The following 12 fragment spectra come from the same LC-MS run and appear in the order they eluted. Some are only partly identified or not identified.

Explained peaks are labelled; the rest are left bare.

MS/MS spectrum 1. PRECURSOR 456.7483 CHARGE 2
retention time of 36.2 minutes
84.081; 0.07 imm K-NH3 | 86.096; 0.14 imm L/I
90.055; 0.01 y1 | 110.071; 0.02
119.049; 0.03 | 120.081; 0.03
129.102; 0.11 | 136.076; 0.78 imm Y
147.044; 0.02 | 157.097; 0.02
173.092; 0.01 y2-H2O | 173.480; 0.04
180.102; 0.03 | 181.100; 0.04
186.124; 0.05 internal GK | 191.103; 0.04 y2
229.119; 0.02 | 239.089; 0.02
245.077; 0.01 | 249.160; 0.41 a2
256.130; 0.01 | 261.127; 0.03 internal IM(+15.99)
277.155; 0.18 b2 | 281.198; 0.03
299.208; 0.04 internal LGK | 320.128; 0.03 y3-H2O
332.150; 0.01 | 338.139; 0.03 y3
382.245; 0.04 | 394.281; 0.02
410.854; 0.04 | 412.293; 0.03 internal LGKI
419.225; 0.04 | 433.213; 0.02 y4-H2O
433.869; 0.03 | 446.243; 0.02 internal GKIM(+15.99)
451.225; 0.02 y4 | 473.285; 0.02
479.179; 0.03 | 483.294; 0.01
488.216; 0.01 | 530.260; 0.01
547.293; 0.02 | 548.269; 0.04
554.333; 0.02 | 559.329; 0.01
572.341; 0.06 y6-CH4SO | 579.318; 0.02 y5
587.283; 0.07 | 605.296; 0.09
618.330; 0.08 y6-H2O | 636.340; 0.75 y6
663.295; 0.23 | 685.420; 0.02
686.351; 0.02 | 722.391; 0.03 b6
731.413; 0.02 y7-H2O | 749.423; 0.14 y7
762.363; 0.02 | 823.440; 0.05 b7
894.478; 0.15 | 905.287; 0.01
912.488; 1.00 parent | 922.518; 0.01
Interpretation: YLGKIM(+15.99)TA, 99%
Mods: oxidation on M6
Measured neutral mass: 911.482 Da
Order taken from the database: none

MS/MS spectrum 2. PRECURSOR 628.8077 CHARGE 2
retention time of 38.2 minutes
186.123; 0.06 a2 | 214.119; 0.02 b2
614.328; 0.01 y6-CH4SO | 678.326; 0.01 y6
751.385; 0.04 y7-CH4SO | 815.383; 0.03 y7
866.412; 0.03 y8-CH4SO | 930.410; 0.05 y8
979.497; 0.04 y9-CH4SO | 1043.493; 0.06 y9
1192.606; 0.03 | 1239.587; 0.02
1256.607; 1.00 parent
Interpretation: NVIDHVRDM(+15.99)AA, 90%
Mods: oxidation on M9
Measured neutral mass: 1255.601 Da
Order taken from the database: N1-V2, V6-A11

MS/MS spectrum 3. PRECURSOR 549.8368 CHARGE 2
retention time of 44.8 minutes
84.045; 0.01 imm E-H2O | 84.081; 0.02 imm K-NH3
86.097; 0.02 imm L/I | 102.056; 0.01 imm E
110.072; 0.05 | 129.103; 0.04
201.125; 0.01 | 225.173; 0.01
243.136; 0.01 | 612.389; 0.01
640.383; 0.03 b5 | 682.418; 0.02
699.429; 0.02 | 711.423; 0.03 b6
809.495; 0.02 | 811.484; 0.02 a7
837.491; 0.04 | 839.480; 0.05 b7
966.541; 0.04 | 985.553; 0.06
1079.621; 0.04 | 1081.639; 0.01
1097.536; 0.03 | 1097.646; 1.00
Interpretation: RLLQEAQKL, 65%; else LRGLEAAQIK, 10%; else something unlisted, 25%
The fragments do not clearly separate these candidates.
Measured neutral mass: 1097.659 Da

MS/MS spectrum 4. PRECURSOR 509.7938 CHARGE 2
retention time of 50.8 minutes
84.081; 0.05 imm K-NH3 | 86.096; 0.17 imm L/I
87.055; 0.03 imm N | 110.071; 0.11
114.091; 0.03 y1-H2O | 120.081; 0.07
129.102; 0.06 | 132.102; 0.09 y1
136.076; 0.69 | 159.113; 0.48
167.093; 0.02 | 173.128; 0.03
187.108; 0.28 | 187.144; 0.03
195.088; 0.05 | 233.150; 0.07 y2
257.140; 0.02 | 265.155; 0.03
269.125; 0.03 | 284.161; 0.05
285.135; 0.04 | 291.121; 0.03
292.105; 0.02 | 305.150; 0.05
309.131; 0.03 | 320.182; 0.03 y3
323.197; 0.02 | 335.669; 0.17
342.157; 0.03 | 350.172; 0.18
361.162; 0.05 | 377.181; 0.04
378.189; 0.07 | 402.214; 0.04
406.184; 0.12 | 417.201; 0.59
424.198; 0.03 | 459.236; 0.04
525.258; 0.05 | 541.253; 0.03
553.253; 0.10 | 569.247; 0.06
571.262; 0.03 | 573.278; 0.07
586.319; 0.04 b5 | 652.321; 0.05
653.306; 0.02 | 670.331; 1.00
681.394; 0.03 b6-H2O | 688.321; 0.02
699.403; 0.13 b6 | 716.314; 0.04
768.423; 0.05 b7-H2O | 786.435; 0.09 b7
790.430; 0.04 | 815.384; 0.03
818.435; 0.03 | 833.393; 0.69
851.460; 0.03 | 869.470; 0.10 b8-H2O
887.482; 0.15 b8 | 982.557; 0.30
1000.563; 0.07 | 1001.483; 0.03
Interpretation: KLNETISTL, 90%
Mods: none
Measured neutral mass: 1017.573 Da
Order taken from the database: K1-T5

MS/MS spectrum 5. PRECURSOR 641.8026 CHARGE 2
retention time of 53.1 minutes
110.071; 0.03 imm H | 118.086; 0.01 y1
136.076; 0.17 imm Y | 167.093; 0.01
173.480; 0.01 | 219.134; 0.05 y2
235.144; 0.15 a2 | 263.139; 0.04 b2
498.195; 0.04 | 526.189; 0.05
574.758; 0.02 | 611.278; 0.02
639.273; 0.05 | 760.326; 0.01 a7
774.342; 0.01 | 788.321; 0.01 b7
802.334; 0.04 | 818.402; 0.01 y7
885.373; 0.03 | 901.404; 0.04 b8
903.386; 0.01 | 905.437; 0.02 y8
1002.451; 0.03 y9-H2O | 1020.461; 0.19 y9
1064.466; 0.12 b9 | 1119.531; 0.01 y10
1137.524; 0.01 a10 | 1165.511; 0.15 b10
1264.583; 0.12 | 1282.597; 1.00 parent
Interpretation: YVDSEGHLYTV, 99%
Mods: none
Measured neutral mass: 1281.591 Da
Order taken from the database: E5-H7

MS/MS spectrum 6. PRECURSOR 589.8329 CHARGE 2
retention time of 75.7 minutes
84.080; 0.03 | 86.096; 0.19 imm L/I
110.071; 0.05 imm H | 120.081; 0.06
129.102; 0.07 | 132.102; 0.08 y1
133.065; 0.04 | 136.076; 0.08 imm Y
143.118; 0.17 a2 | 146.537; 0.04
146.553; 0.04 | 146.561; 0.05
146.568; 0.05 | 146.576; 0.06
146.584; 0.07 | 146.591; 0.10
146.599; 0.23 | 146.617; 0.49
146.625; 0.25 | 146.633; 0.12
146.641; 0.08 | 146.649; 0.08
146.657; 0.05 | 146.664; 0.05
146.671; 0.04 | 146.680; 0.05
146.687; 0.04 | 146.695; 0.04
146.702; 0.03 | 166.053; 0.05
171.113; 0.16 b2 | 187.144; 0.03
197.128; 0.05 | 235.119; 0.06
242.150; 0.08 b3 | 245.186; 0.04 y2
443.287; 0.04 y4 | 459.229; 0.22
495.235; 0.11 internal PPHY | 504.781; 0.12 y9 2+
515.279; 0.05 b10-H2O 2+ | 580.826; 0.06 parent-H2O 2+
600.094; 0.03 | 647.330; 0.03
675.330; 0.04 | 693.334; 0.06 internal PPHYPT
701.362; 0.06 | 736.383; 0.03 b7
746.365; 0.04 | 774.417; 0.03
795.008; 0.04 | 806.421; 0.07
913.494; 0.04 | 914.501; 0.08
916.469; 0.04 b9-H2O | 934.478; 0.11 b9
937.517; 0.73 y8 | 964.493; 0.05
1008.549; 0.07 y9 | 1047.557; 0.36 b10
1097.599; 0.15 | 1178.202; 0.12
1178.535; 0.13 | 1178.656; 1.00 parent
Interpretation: GLAPPHYPTLL, 98%
Mods: none
Measured neutral mass: 1177.651 Da
Order taken from the database: G1-L2, P4-Y7, P8-T9

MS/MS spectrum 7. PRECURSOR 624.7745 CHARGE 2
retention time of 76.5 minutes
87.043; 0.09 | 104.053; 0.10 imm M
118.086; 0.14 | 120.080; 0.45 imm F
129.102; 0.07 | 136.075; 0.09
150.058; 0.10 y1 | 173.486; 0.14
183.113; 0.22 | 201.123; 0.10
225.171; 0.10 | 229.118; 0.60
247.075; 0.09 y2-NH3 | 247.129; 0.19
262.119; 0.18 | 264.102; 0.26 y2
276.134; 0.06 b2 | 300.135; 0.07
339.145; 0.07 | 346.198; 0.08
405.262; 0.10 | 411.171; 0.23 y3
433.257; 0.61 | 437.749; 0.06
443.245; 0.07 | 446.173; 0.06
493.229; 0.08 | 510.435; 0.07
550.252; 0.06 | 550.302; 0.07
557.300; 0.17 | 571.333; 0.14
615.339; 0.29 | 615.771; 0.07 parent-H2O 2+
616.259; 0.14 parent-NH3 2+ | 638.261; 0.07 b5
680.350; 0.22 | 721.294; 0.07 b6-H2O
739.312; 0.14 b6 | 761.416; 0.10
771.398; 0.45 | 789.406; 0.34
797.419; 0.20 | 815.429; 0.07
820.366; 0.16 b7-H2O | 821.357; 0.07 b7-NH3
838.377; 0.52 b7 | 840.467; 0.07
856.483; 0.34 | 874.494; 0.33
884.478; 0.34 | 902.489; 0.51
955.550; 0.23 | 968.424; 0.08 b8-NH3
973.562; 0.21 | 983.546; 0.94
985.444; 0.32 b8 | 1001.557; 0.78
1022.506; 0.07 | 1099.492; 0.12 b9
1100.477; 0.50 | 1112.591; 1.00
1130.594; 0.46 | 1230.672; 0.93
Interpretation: FQSM(+15.99)QTVFNM, 99%
Mods: oxidation on M4
Measured neutral mass: 1247.534 Da
Order taken from the database: F1-Q2, S3-Q5

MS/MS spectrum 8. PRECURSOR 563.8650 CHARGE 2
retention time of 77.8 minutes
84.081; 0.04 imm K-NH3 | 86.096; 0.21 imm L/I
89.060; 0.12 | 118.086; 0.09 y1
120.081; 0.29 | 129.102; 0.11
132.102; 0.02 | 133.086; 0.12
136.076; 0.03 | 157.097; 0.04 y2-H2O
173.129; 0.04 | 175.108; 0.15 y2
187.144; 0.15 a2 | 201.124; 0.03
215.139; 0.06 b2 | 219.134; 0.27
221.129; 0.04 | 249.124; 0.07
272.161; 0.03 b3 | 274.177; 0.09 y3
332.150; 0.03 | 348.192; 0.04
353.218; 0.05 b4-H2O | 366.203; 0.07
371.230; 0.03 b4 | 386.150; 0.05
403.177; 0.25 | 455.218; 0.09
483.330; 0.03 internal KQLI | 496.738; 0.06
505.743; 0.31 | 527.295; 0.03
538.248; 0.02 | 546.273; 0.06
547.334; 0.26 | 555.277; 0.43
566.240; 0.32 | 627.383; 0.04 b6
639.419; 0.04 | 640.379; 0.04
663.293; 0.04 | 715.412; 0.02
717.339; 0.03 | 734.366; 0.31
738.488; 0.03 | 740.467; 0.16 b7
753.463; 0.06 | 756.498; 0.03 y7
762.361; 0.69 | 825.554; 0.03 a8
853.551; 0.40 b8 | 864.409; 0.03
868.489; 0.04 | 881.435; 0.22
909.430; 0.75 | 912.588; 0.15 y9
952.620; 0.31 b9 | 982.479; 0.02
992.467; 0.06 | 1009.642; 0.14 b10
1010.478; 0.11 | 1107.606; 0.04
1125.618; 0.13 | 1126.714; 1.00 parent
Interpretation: TLGVKQLIVGV, 99%
Mods: none
Measured neutral mass: 1125.715 Da
Order taken from the database: T1-L2, K5-Q6
Probable second peptide in the scan: RMDYPVFTV [z=2] - 219.13 (y2), 366.20 (y3), 403.18 (b3), 566.24 (b4), 663.29 (b5), 762.36 (b6), 909.43 (b7), 1010.48 (b8)

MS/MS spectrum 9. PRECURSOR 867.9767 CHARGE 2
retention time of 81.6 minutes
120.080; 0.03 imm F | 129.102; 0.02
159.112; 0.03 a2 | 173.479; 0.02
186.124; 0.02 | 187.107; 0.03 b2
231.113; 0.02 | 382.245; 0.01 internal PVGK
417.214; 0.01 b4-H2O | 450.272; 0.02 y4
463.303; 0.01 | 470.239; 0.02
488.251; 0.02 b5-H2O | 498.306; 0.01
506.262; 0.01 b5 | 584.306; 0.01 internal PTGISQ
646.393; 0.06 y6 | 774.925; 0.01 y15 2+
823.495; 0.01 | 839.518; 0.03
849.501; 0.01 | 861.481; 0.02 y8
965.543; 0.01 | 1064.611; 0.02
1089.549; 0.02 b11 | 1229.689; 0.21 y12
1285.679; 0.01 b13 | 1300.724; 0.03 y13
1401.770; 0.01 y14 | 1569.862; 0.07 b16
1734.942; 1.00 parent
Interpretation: SVFTAPTGISQPVGKVF, 99%
Mods: none
Measured neutral mass: 1733.939 Da
Order taken from the database: S1-V2, P6-I9, S10-Q11, P12-V13, G14-V16

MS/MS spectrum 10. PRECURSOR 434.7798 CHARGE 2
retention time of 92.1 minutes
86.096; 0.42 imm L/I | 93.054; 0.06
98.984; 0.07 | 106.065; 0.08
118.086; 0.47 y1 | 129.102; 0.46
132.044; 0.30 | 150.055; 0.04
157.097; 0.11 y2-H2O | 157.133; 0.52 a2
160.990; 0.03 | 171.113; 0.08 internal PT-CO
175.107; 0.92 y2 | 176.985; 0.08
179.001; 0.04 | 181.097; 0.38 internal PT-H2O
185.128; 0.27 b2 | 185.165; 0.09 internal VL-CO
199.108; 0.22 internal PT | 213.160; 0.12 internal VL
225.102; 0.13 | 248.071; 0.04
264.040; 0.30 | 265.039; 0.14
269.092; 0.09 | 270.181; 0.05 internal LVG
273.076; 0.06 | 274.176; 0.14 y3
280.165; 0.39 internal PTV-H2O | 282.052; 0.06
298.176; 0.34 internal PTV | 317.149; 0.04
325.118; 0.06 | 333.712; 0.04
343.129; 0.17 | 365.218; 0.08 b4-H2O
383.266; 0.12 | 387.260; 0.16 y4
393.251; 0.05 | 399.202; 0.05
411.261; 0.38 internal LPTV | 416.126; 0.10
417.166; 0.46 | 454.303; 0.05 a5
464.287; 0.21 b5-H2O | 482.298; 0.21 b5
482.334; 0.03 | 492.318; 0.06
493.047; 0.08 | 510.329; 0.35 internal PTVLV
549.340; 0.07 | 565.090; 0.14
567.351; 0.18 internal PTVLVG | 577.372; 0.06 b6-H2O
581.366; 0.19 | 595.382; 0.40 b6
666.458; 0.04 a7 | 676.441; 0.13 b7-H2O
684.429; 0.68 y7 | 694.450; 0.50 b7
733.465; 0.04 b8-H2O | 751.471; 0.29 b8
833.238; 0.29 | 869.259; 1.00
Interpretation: ALPTVLVGV, 99%
Mods: none
Measured neutral mass: 867.545 Da
Order taken from the database: A1-L2, P3-V5

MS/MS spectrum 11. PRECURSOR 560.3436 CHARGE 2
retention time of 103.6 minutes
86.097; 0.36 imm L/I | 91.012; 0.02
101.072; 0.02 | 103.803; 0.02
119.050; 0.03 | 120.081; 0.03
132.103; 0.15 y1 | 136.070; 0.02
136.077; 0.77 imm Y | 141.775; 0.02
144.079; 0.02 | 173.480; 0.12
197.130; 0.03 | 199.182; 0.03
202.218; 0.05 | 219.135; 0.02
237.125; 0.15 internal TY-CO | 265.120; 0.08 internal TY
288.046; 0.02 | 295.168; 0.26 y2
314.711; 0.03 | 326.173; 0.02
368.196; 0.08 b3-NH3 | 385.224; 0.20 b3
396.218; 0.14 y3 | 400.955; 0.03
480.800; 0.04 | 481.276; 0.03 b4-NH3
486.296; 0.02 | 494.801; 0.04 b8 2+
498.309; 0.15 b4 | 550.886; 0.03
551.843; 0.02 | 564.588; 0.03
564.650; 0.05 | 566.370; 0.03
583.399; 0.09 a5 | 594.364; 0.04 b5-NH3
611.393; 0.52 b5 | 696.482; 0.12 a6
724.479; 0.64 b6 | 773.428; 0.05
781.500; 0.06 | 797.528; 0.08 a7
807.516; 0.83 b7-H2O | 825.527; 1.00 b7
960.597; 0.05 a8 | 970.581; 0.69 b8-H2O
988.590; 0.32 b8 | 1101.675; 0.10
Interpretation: RLDLLITYL, 99%
Mods: none
Measured neutral mass: 1118.673 Da
Order taken from the database: R1-D3

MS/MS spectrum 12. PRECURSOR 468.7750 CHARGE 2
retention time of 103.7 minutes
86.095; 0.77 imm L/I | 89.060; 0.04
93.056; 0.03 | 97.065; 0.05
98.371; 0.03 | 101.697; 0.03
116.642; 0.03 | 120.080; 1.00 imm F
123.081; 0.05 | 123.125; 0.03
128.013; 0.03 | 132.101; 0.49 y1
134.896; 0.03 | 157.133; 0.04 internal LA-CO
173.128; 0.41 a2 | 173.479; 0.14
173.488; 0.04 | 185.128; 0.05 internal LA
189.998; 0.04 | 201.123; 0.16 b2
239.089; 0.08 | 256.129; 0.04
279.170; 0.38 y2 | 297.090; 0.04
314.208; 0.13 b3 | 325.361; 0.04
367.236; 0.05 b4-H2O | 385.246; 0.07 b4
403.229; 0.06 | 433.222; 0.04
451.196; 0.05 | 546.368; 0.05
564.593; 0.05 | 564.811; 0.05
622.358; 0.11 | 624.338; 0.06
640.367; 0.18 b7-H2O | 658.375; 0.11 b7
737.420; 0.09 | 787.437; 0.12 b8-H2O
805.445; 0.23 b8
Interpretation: SLLASSVFL, 95%
Mods: none
Measured neutral mass: 935.535 Da
Order taken from the database: S1-L2, S5-V7

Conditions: Species of origin: Homo sapiens. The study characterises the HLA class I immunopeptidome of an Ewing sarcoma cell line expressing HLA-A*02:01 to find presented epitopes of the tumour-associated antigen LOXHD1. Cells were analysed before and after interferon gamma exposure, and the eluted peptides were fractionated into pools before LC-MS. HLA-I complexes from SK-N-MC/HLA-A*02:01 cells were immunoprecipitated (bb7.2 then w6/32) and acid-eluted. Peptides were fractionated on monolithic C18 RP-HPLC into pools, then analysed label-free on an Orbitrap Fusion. Conditions of this sample: run type: fraction series; strain: SK-N-MC expressing HLA-A*02:01; material: cells; health: Ewing sarcoma; treatment: untreated; extract: HLA class I peptides (bb7.2 immunoprecipitation); fraction: 8. The samples were not digested with a protease. Measurements were performed with Orbitrap Fusion as the instrument.